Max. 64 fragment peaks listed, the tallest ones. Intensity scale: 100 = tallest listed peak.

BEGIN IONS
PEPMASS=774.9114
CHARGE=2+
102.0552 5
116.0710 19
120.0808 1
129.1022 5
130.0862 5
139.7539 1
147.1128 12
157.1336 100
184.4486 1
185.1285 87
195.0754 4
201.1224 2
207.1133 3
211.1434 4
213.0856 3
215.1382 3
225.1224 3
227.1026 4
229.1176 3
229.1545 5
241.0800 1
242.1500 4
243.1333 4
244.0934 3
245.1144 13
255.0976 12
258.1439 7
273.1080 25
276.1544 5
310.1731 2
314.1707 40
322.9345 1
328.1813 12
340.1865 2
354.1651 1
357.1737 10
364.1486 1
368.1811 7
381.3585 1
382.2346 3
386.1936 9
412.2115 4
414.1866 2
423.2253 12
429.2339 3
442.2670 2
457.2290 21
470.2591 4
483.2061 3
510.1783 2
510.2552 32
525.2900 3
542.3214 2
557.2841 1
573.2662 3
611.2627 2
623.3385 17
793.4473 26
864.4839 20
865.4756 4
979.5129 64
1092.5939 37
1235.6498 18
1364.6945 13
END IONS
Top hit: ALEE[+14.0157]IDAGLLSFEK
Conf.: 0.90
Calculated mass: 1547.8083 Da; Precursor error: -0.0 ppm; Explained intensity: 86%; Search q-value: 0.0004; From protein: DNA-directed RNA polymerase subunit omega (rpoZ, O35011); Location: 50-63; Measured neutral mass: 1547.808 Da; Residues whose order the peaks leave open: A1-L2, G8-L9
Labelled peaks: 102.0552 is immonium E; 120.0808 is immonium F; 129.1022 is y1-H2O; 130.0862 is y1-NH3; 147.1128 is y1; 157.1336 is a2; 185.1285 is b2; 201.1224 is internal-LS; 215.1382 is internal-LE-CO; 225.1224 is internal-LE-H2O; 229.1176 is internal-ID; 242.1500 is internal-AGL; 243.1333 is internal-LE; 244.0934 is internal-DAG; 245.1144 is internal-EE[+14.0157]-CO; 255.0976 is internal-EE[+14.0157]-H2O; 258.1439 is y2-H2O; 273.1080 is internal-EE[+14.0157]; 276.1544 is y2; 314.1707 is b3; 357.1737 is internal-IDAG; 364.1486 is internal-SFE; 368.1811 is internal-LEE[+14.0157]-H2O; 386.1936 is internal-LEE[+14.0157]; 423.2253 is y3; 429.2339 is a4; 457.2290 is b4; 510.2552 is y4; 623.3385 is y5; 793.4473 is y7; 864.4839 is y8; 979.5129 is y9; 1092.5939 is y10; 1235.6498 is y11; 1364.6945 is y12

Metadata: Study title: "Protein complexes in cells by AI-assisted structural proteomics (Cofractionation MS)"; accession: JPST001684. The sample was prepared from Bacillus subtilis subsp. subtilis str. 168. Experimental condition: strain: 168. Digestion of the proteins employed trypsin. Mass spectrometer: Q Exactive.